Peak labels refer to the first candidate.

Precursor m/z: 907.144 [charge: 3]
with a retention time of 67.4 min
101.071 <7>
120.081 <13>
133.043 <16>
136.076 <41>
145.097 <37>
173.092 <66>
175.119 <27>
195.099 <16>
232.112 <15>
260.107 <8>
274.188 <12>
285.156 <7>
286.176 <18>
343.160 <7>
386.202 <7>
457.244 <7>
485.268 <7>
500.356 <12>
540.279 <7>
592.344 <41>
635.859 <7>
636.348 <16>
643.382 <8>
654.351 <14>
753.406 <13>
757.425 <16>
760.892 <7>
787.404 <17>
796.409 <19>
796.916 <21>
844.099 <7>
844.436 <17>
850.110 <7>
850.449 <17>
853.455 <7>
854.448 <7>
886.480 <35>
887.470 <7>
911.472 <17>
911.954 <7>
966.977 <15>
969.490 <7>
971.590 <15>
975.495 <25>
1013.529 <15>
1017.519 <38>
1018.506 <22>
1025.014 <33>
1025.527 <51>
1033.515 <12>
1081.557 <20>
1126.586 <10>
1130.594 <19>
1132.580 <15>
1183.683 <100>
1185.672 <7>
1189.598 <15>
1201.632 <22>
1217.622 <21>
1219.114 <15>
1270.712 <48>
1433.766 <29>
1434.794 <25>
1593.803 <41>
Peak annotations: 500.356 -> y(4); 1183.683 -> y(10); 592.344 -> y(10)²⁺; 1270.712 -> y(11); 635.859 -> y(11)²⁺; 1433.766 -> y(12); 1593.803 -> y(13); 911.472 -> y(15)²⁺; 975.495 -> y(16)²⁺; 1025.014 -> y(17)²⁺; 1081.557 -> y(18)²⁺; 1217.622 -> y(21)²⁺; 173.092 -> b(2); 286.176 -> b(3); 457.244 -> b(5); 1013.529 -> b(10); 1126.586 -> b(11); 966.977 -> y(16)-NH3²⁺; 540.279 -> b(6)-H2O; 654.351 -> b(7)-NH3; 753.406 -> b(8)-NH3; 145.097 -> a(2); 285.156 -> internal-IGN; 343.160 -> internal-VQD; 386.202 -> internal-IGNT; 101.071 -> imm Q; 133.043 -> imm C(cam); 136.076 -> imm Y
Sequence: TAIGNTLVQDIC(+57.02)YSPDTQ(+0.98)KLLVRL (90%)
Modifications: carbamidomethylation on C12 and deamidation on Q18 | Theoretical neutral mass: 2718.4262 Da | Share of listed intensity explained: 54% | Protein match: Phenazine biosynthesis-like domain-containing protein (PBLD, P30039) | Location: 142-165 | Taxon: Homo sapiens

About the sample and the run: The origin of the sample is Homo sapiens. Acquired with HCD fragmentation.